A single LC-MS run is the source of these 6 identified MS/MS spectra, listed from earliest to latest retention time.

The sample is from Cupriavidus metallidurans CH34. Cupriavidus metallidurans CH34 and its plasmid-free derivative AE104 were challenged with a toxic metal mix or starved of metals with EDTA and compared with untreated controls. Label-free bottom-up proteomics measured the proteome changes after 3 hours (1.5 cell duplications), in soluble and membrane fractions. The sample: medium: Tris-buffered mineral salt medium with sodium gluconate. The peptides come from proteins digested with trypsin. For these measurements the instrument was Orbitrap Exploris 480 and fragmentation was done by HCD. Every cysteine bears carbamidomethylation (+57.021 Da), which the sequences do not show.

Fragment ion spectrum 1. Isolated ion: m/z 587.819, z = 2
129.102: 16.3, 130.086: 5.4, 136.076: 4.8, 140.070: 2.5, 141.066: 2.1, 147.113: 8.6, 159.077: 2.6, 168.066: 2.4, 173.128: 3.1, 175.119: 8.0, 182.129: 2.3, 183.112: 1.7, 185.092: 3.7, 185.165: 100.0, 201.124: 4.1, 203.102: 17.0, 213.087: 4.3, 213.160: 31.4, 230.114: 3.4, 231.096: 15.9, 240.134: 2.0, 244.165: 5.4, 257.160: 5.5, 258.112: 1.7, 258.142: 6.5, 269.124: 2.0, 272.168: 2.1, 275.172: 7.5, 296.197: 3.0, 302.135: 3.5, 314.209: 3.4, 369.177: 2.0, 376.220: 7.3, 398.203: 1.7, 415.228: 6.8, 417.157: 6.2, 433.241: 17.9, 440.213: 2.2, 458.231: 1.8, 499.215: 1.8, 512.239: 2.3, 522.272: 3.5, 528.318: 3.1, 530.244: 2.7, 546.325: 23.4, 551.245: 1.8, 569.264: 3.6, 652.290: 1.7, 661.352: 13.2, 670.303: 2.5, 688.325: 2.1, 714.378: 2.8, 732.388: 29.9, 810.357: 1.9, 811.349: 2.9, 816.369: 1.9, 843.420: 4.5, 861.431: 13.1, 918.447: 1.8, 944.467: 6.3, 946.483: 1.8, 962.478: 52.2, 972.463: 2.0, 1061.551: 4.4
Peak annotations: 147.113: y1 +K; 275.172: y2 +Q; 376.220: y3 +T; 433.241: y4 +G; 546.325: y5 +L; 661.352: y6 +D; 732.388: y7 +A; 861.431: y8 +E; 962.478: y9 +T; 1061.551: y10 +V; 213.160: b2 +LV; 314.209: b3 +T; 129.102: y1-H2O; 130.086: y1-NH3; 257.160: y2-H2O; 258.142: y2-NH3; 415.228: y4-H2O; 528.318: y5-H2O; 714.378: y7-H2O; 843.420: y8-H2O; 944.467: y9-H2O; 522.272: y10-H2O++; 296.197: b3-H2O; 185.165: a2; 141.066: GT-H2O internal; 159.077: GT internal; 173.128: VT-CO internal; 183.112: VT-H2O internal; 201.124: VT internal; 203.102: TE-CO internal; 213.087: TE-H2O internal; 230.114: TQ internal; 231.096: TE internal; 302.135: TEA internal
Peptide candidates:
1. LVTEADLGTQK, 0.99
Stretches of unproven order: none

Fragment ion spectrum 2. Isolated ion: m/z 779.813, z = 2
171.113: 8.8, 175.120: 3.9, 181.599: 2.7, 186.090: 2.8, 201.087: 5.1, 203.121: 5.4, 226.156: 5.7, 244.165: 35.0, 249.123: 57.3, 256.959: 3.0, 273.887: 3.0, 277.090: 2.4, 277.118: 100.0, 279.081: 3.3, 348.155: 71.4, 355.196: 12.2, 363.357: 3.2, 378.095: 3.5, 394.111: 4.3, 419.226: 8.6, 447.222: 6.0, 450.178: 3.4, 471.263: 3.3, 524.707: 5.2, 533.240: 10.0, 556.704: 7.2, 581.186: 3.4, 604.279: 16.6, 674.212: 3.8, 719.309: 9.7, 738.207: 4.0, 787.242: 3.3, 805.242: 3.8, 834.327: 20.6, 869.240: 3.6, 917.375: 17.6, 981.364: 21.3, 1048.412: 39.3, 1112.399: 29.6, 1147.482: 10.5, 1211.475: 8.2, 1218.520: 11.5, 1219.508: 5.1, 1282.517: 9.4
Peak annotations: 244.165: y2 +PK; 533.240: y4 +CE; 604.279: y5 +A; 719.309: y6 +D; 834.327: y7 +D; 981.364: y8 +M[Oxidation]; 1112.399: y9 +M; 556.704: y9++; 1211.475: y10 +V; 1282.517: y11 +A; 277.118: b2 +FE; 348.155: b3 +A; 447.222: b4 +V; 226.156: y2-H2O; 355.196: y3-H2O; 1048.412: y9-CH4SO; 524.707: y9-CH4SO++; 1147.482: y10-CH4SO; 249.123: a2; 419.226: a4; 171.113: AV internal; 201.087: EA internal; 279.081: MM[Oxidation] internal; 378.095: M[Oxidation]DD internal; 394.111: MM[Oxidation]D internal
Peptide candidates:
1. FEAVMM[Oxidation]DDACEPK, 0.99
Stretches of unproven order: F1-E2, C10-E11, P12-K13

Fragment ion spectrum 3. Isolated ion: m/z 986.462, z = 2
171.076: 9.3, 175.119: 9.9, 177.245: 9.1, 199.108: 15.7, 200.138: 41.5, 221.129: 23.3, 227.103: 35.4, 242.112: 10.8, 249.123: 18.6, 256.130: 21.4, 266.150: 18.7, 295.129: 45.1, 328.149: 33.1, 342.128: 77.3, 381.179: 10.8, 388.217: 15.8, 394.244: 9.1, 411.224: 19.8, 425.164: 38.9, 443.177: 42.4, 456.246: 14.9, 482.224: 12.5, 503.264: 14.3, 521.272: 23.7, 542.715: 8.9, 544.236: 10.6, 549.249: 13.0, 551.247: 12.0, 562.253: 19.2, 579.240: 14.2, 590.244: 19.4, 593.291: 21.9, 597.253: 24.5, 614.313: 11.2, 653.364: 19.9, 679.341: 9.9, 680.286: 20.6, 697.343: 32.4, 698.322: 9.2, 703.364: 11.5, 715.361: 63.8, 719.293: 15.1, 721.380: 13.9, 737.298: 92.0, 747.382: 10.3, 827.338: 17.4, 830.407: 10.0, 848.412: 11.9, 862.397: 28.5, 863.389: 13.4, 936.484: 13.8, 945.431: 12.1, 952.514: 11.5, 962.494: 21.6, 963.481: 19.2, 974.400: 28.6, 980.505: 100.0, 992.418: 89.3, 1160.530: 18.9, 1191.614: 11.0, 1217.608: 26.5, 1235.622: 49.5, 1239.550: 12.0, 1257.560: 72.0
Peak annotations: 295.129: y2 +FE; 737.298: y6; 992.418: y9 +PGT; 1257.560: y12 +PPA; 388.217: b4; 614.313: b6 +PE; 715.361: b7 +T; 980.505: b10 +PPA; 1235.622: b13 +PGT; 719.293: y6-H2O; 974.400: y9-H2O; 1239.550: y12-H2O; 171.076: b2-H2O; 242.112: b3-H2O; 697.343: b7-H2O; 962.494: b10-H2O; 963.481: b10-NH3; 1217.608: b13-H2O; 952.514: a10; 199.108: TP internal; 200.138: AK internal; 221.129: TF-CO internal; 227.103: PE internal; 249.123: TF internal; 256.130: PGT internal; 266.150: PPA internal; 328.149: PET internal; 342.128: PED internal; 443.177: TPED internal; 456.246: KPET internal; 482.224: PGTPE internal; 521.272: PPAPGT internal; 590.244: PEDTF internal; 593.291: PETPPA internal; 597.253: PGTPED internal
Peptide candidates:
1. STAKPETPPAPGTPEDTFE, 0.90
Stretches of unproven order: S1-K4, P5-E6, P8-A10, P11-T13, P14-T17, F18-E19

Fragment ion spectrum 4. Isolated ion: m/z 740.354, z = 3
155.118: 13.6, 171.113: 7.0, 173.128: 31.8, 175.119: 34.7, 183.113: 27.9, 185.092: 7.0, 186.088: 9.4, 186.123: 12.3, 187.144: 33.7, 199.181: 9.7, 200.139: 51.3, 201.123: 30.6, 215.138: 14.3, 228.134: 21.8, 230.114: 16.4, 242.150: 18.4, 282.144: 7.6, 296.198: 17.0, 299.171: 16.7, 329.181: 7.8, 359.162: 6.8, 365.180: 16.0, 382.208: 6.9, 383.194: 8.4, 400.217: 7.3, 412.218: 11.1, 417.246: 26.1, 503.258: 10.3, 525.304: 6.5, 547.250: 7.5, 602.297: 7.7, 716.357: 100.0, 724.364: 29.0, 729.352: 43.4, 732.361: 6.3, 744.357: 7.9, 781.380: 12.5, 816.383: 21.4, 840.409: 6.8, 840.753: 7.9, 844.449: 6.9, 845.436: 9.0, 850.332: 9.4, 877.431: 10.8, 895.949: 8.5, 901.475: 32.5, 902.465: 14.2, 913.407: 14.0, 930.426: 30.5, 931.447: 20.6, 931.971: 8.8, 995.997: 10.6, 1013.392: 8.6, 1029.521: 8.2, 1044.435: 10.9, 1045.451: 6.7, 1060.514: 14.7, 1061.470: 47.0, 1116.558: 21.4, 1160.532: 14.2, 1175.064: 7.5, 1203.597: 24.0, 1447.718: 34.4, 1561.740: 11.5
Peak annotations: 175.119: y1 +R; 503.258: y4 +EAQ; 729.352: y6 +PE; 365.180: y6++; 816.383: y7 +S; 930.426: y8 +N; 1061.470: y9 +M; 1160.532: y10 +V; 228.134: b2 +NI; 329.181: b3 +T; 913.407: y8-NH3; 1044.435: y9-NH3; 412.218: b4-H2O; 525.304: b5-H2O; 200.139: a2
Peptide candidates:
1. NITTIEGGCLVMNSPEEAQR, 0.90
Stretches of unproven order: N1-I2, T4-L10, P15-E16, E17-Q19
Probable co-eluting peptide: VTLQGLTQEEATKNPFSSQGKPSDIER (4+, m/z 740.88): 201.123: b2; 417.246: y3; 716.357: y6; 844.449: y7; 901.475: y8; 1116.558: y10; 1203.597: y11; 1447.718: y13

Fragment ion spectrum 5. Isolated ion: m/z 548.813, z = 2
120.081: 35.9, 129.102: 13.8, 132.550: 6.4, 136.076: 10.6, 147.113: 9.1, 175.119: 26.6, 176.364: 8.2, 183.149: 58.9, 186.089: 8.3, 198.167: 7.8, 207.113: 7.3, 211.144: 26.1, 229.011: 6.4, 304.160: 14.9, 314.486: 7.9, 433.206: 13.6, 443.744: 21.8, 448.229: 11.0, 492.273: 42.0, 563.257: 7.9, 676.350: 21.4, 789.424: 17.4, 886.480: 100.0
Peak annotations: 175.119: y1 +R; 448.229: y3 +CL; 563.257: y4 +D; 676.350: y5 +I; 789.424: y6 +L; 886.480: y7 +P; 443.744: y7++; 492.273: y8++ +P; 211.144: b2 +LP; 183.149: a2
Peptide candidates:
1. LPPLIDCLR, 0.99
Stretches of unproven order: C7-L8

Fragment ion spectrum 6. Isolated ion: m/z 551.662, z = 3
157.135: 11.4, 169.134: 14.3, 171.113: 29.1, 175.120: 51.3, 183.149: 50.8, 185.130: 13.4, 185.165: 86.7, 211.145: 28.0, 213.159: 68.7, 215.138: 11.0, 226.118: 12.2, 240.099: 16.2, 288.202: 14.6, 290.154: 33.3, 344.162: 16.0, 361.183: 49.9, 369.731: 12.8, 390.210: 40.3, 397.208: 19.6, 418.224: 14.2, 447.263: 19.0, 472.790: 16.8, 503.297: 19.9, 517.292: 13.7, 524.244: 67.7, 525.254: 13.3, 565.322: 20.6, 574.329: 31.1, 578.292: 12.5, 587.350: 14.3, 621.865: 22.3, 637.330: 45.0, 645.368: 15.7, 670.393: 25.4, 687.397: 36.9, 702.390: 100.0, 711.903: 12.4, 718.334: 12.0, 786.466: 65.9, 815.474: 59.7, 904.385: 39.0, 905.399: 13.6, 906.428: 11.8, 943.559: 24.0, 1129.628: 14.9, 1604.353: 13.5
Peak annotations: 175.120: y1 +R; 390.210: y4 +GAS; 503.297: y5 +L; 574.329: y6 +A; 645.368: y7 +A; 702.390: y8 +G; 815.474: y9 +L; 943.559: y10 +K; 1129.628: y12 +AD; 565.322: y12++; 621.865: y13++ +L; 670.393: y14++ +P; 447.263: y14+++; 213.159: b2 +VL; 711.903: y15-H2O++; 185.165: a2; 157.135: LA-CO internal; 171.113: LG internal; 183.149: PL-CO internal; 185.130: LA internal; 211.145: PL internal; 215.138: LT internal; 397.208: PLAD internal
Peptide candidates:
1. VLTPLADKLGAALGASR, 0.99
Stretches of unproven order: V1-L2, A6-D7, G14-S16